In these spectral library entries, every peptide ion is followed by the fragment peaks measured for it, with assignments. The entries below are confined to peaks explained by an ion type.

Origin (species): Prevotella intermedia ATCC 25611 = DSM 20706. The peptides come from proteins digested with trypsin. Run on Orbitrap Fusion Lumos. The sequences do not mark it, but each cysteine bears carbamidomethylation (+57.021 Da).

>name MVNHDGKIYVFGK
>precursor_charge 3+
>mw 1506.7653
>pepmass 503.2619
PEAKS
104.05  40 [Imm-M]
110.07  25 [Imm-H]
120.08  52 [Imm-F]
129.10  100 [y1-H2O+]
130.09  18 [y1-NH3+]
136.08  32 [Imm-Y]
147.11  30 [y1+]
186.12  19 [y2-H2O+]
203.12  71 [a2+]
204.13  46 [y2+]
231.12  29 [b2+]
252.11  26 [int NH]
351.20  52 [y3+]
367.14  20 [int NHD]
573.31  20 [y10-H2O++]
582.31  35 [y10++]
597.24  21 [b5+]
613.33  45 [y5+]
630.82  18 [y11-NH3++]
639.34  18 [y11++]
639.84  29 [y11++ iso1]
688.87  43 [y12++]
726.42  21 [y6+]
782.36  18 [b7+]
How sure: near certain, 99%

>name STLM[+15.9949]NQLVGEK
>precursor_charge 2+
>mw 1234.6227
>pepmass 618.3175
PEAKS
86.10  51 [Imm-L/I]
101.07  9 [Imm-Q]
129.10  100 [y1-H2O+]
130.09  31 [y1-NH3+]
147.11  60 [y1+]
161.09  25 [a2+]
171.08  17 [b2-H2O+]
187.07  7 [int GE]
187.14  10 [int TL-CO]
189.09  28 [b2+]
197.13  14 [int TL-H2O]
215.14  20 [int TL]
243.11  9 [int NQ]
258.14  9 [y2-H2O+]
276.16  8 [y2+]
284.16  33 [b3-H2O+]
302.17  12 [b3+]
333.18  77 [y3+]
356.19  9 [int NQL]
390.14  8 [int M[+15.9949]NQ]
432.25  43 [y4+]
492.28  12 [y9-CH4SO++]
503.23  13 [int LM[+15.9949]NQ]
524.28  9 [y9++]
524.78  11 [y9++ iso1]
545.33  17 [y5+]
656.36  10 [y6-NH3+]
673.39  11 [y6+]
787.43  68 [y7+]
870.47  30 [y8-CH4SO+]
934.47  41 [y8+]
983.55  7 [y9-CH4SO+]
1047.55  13 [y9+]
How sure: near certain, 99%

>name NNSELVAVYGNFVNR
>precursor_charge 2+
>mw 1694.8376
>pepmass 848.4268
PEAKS
120.08  7 [Imm-F]
136.08  7 [Imm-Y]
175.12  26 [y1+]
184.07  10 [int NS-H2O]
185.16  4 [int LV-CO]
199.07  6 [int SE-H2O]
202.08  6 [int NS]
212.07  11 [b2-NH3+]
213.16  7 [int LV]
217.08  4 [int SE]
229.09  39 [b2+]
272.14  5 [y2-NH3+]
284.20  6 [int LVA]
289.16  6 [y2+]
298.11  14 [b3-H2O+]
299.10  9 [b3-NH3+]
312.16  5 [int SEL-H2O]
316.12  9 [b3+]
330.17  10 [int SEL]
427.16  23 [b4-H2O+]
428.14  7 [b4-NH3+]
445.17  18 [b4+]
535.30  5 [y4+]
558.25  11 [b5+]
649.34  8 [y5+]
706.36  36 [y6+]
711.33  6 [b7-NH3+]
869.43  67 [y7+]
968.50  44 [y8+]
1039.53  100 [y9+]
1138.60  58 [y10+]
1251.68  26 [y11+]
1380.73  17 [y12+]
1467.76  7 [y13+]
How sure: near certain, 99%

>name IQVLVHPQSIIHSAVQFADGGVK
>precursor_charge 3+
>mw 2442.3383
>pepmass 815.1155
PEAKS
110.07  42 [Imm-H]
120.08  25 [Imm-F]
129.10  51 [y1-H2O+]
130.09  10 [y1-NH3+]
147.11  24 [y1+]
171.11  8 [int AV]
201.12  7 [int SI]
226.12  9 [int PQ]
228.13  7 [int QV]
242.15  33 [b2+]
341.22  24 [b3+]
360.22  13 [y4+]
454.30  9 [b4+]
693.36  7 [y7+]
804.39  9 [y8-NH3+]
821.42  100 [y8+]
877.47  17 [y17++]
920.48  8 [y9+]
946.00  9 [y18++]
1078.55  16 [y11+]
1215.61  11 [y12+]
1228.74  9 [b11+]
1328.69  8 [y13+]
How sure: very likely, 90%